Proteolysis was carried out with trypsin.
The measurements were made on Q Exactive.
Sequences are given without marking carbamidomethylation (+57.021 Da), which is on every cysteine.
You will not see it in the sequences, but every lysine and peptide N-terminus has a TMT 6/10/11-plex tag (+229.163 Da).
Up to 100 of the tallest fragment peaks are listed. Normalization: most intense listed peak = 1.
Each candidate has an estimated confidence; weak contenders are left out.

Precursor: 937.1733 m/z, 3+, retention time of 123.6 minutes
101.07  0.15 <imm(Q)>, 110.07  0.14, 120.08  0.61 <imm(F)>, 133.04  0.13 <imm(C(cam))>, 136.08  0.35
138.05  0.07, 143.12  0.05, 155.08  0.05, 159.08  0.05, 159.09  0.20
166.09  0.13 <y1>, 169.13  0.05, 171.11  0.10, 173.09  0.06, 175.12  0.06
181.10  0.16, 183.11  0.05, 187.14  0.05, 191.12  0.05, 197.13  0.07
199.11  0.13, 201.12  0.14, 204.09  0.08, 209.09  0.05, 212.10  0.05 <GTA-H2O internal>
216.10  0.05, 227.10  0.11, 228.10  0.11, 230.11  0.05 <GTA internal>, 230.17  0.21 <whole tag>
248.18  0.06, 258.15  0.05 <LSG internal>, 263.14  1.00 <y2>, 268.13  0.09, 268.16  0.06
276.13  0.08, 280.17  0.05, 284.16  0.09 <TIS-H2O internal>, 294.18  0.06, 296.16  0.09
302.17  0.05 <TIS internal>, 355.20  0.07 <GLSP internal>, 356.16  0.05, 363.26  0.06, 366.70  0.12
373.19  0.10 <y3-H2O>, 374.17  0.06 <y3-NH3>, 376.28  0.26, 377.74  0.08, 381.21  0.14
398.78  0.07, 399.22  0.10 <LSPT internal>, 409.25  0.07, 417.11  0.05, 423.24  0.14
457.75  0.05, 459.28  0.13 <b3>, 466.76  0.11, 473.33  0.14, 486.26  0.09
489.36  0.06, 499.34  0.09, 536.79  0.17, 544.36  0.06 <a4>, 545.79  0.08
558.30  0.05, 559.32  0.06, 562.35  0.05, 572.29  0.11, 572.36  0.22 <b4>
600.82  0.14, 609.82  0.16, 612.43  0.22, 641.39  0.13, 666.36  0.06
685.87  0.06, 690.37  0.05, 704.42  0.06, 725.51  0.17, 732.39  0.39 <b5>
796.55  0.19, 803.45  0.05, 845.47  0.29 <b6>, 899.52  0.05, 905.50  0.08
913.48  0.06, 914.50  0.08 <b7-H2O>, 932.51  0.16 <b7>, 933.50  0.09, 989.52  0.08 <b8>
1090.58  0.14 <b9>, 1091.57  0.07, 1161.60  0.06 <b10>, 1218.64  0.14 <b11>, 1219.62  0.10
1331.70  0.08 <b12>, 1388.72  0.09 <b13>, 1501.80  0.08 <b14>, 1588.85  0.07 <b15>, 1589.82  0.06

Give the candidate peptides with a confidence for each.
ASALCLSGTAGLGLSPTISLTAFQPF [secure, 99%]

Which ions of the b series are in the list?
b3, b4, b5, b6, b7, b8, b9, b10, b11, b12, b13, b14 and b15.

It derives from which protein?
Pregnancy zone protein (LOC506828, F1MJK3), residues 782 to 807.

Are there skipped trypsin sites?
None present.

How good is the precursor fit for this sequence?
Error in ppm: +1.6 (calculated m/z 937.1718).